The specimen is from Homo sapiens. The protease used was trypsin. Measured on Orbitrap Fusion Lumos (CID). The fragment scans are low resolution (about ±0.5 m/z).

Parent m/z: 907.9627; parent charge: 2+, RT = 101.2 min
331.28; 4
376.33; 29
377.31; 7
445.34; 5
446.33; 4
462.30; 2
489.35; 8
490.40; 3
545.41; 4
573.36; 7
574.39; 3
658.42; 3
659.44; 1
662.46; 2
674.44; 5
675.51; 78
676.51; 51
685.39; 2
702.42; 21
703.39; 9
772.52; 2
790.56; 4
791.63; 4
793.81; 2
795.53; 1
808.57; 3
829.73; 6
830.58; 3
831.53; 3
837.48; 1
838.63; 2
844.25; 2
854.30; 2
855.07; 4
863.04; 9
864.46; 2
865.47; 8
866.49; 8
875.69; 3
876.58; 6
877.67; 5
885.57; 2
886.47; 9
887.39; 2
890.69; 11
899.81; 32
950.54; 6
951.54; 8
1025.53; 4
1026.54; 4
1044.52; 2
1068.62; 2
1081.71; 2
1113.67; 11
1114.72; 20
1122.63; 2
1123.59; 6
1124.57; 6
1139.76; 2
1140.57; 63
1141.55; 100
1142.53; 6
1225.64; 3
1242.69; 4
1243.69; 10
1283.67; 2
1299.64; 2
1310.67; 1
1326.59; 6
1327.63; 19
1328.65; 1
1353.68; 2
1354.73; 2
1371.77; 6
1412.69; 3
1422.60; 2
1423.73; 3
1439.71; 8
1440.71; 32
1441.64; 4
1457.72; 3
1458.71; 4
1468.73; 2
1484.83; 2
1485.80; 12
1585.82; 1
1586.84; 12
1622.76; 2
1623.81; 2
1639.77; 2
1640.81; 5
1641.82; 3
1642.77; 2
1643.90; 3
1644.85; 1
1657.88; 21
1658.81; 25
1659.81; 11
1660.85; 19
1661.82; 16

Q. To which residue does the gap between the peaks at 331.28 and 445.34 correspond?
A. Gap: 114.06 | Match: asparagine (N) | Residue mass: 114.04

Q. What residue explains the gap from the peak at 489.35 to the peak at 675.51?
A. It works out to 186.16, which fits tryptophan (W) (residue mass 186.08).

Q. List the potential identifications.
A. [TMT6plex]-TNQEYC[Carbamidomethyl]DWIK[TMT6plex] (confident, 99%)

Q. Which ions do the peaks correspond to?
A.
- b1, 331.28
- y1, 376.33
- y1 isotope, 377.31
- b2, 445.34
- y2, 489.35
- y2 isotope, 490.40
- a3, 545.41
- b3, 573.36
- b3 isotope, 574.39
- y3-NH3, 658.42
- y3-NH3 isotope, 659.44
- a4, 674.44
- y3, 675.51
- b4-NH3, 685.39
- b4, 702.42
- b4 isotope, 703.39
- y4, 790.56
- b5, 865.47
- y5, 950.54
- b6, 1025.53
- y6, 1113.67
- b7-NH3, 1123.59
- b7, 1140.57
- y7-NH3, 1225.64
- y7, 1242.69
- b8, 1326.59
- b9, 1439.71
- y9, 1484.83

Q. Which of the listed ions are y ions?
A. y1, y2, y3, y4, y5, y6, y7 and y9.

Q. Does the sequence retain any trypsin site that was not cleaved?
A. Count: 0.

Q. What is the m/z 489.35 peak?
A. That's y2 at m/z 489.35, in other words the last 2 residues (IK), charge 1+.

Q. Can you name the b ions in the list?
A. b1, b2, b3, b4, b5, b6, b7, b8 and b9.